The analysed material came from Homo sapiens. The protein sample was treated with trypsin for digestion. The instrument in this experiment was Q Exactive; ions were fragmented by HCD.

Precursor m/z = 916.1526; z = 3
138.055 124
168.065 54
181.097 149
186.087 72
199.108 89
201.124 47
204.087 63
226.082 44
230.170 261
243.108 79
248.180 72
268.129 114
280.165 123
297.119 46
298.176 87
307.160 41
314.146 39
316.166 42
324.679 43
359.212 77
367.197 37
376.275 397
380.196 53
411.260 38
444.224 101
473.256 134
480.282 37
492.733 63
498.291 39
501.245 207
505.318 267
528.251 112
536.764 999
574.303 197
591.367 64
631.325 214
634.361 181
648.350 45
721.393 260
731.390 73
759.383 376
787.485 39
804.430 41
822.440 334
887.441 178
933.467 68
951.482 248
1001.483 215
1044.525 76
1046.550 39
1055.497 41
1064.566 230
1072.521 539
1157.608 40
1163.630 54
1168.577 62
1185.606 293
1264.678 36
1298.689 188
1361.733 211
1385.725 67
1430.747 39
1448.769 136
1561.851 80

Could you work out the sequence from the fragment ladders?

Precursor (3+) at m/z 916.1526: neutral mass 2745.436 Da.

For the y series, read from the C-terminus and start from water plus a proton (19.018):
y1 376.275: +357.257 = K(+229.16)
y2 505.318: +129.043 = E
y3 634.361: +129.043 = E
y4 721.393: +87.032 = S
y5 822.440: +101.047 = T
y6 951.482: +129.042 = E
y7 1064.566: +113.084 = L/I
y8 1163.630: +99.064 = V
y9 1264.678: +101.048 = T
y10 1361.733: +97.055 = P
y11 1448.769: +87.036 = S
y12 1561.851: +113.082 = L/I
From the end of the y ladder to the whole peptide (MH+): 1184.59 = a gap, left open

b series, N-terminal residue first, counted from a proton (1.007):
b1 359.212: +358.205 = E with the terminal +229.16
b2 473.256: +114.044 = N
b3 574.303: +101.047 = T
b4 631.325: +57.022 = G
b5 759.383: +128.058 = Q
b6 887.441: +128.058 = Q
b7 1001.483: +114.042 = N
b8 1072.521: +71.038 = A
b9 1185.606: +113.085 = L/I
b10 1298.689: +113.083 = L/I
b11 1385.725: +87.036 = S

For the matched peptide, (tmt)-ENTGQQNAIISPTVLETSEEK(tmt), the calculated mass is 2745.444 Da. The steps do not tell L from I, so the letters chosen there are not shown by the ladders.

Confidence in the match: 99%
Peak annotations:
m/z 181.097: int PT-H2O
m/z 186.087: int GQ
m/z 199.108: int PT
m/z 201.124: int IS
m/z 230.170: tag ion
m/z 243.108: int QN
m/z 280.165: int ISP-H2O
m/z 298.176: int ISP
m/z 314.146: int GQQ
m/z 359.212: b1
m/z 376.275: y1
m/z 411.260: int IISP
m/z 473.256: b2
m/z 505.318: y2
m/z 574.303: b3
m/z 631.325: b4
m/z 634.361: y3
m/z 721.393: y4
m/z 731.390: a5
m/z 759.383: b5
m/z 804.430: y5-H2O
m/z 822.440: y5
m/z 887.441: b6
m/z 933.467: y6-H2O
m/z 951.482: y6
m/z 1001.483: b7
m/z 1044.525: a8
m/z 1046.550: y7-H2O
m/z 1055.497: b8-NH3
m/z 1064.566: y7
m/z 1072.521: b8
m/z 1157.608: a9
m/z 1163.630: y8
m/z 1168.577: b9-NH3
m/z 1185.606: b9
m/z 1264.678: y9
m/z 1298.689: b10
m/z 1361.733: y10
m/z 1385.725: b11
m/z 1430.747: y11-H2O
m/z 1448.769: y11
m/z 1561.851: y12